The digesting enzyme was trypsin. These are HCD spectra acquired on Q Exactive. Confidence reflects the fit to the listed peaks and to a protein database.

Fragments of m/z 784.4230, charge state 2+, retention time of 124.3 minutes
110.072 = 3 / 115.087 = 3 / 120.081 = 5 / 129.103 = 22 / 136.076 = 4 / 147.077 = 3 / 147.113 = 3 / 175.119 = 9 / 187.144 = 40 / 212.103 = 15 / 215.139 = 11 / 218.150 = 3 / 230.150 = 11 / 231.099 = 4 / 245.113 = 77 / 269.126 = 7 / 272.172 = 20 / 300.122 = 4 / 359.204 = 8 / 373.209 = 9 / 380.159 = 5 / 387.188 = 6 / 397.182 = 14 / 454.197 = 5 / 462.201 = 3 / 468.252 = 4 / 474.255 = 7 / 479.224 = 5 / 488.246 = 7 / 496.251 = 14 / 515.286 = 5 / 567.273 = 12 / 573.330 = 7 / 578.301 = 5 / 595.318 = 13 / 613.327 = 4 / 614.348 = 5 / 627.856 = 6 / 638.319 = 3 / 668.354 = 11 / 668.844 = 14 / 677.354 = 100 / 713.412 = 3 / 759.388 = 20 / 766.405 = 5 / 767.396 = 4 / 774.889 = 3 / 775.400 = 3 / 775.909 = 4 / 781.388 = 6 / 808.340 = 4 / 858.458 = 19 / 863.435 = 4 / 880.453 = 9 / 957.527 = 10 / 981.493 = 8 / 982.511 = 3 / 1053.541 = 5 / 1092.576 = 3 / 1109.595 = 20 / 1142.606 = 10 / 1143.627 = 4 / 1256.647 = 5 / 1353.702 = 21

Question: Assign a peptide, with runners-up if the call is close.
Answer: {"TLPNGQVVGEVTKPE": "very strong"}

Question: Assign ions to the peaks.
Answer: {"245.113": "y2", "373.209": "y3", "474.255": "y4", "573.330": "y5", "759.388": "y7", "858.458": "y8", "957.527": "y9", "1142.606": "y11", "1256.647": "y12", "1353.702": "y13", "677.354": "y13++", "215.139": "b2", "668.354": "y13-H2O++", "668.844": "y13-NH3++", "187.144": "a2", "775.909": "precursor-NH3++", "212.103": "int(PN)", "230.150": "int(TK)", "269.126": "int(PNG)", "387.188": "int(GEVT)", "397.182": "int(PNGQ)", "496.251": "int(PNGQV)", "595.318": "int(PNGQVV)"}

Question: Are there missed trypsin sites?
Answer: The peptide contains none.